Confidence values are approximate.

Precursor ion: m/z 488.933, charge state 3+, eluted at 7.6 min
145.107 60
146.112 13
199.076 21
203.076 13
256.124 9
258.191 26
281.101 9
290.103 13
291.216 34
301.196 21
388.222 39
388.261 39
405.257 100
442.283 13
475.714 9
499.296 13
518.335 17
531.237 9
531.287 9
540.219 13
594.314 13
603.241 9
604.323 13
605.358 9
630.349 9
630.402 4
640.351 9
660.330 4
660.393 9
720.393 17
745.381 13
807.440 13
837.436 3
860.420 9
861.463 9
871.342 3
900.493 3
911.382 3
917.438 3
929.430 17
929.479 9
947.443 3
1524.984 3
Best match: (+144.10)-IPSSESDSLNK(+144.10) - 0.99
Modifications: an iTRAQ 4-plex tag on the N-terminus and an iTRAQ 4-plex tag on K11
Formula: C56[13C]6H105N15[15N]2O23
Intensity explained: 43%
Cleavages seen: 8 of 10
From protein: Plastocyanin-like protein (COLO4_18954, A0A1R3J781)
Location: 38-48
Order taken from the database: P2-S3, S4-E5
What each peak is: 405.257 -> y2+, 291.216 -> y1+, 258.191 -> b1+, 929.430 -> b8-H2O+, 518.335 -> y3+, 720.393 -> y5+, 146.112 -> y1++, 442.283 -> b3+, 745.381 -> b6+, 807.440 -> y6+, 640.351 -> b5-H2O+, 860.420 -> b7+, 947.443 -> b8+

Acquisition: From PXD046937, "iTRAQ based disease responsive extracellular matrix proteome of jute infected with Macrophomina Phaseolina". The sample was sourced from Corchorus olitorius. The study asks how the extracellular matrix (cell wall) proteome of jute seedlings changes over time after infection with the stem rot fungus Macrophomina phaseolina. An uninfected control and samples taken at 24, 48 and 96 hours post infection were labelled with iTRAQ 4-plex, pooled, split by SCX into eight fractions and analysed by LC-MS/MS, with four biological replicates described. Recorded for this sample: run type: fraction series; material: seedling extracellular matrix; extract: CaCl2-extracted cell wall proteins; itraq mix: uninfected control (114), Macrophomina phaseolina infected 24 h (115), 48 h (116), 96 h (117); fraction: SCX fraction 1. Proteins were cut into peptides with trypsin. Measurements were performed with TripleTOF 6600 as the instrument.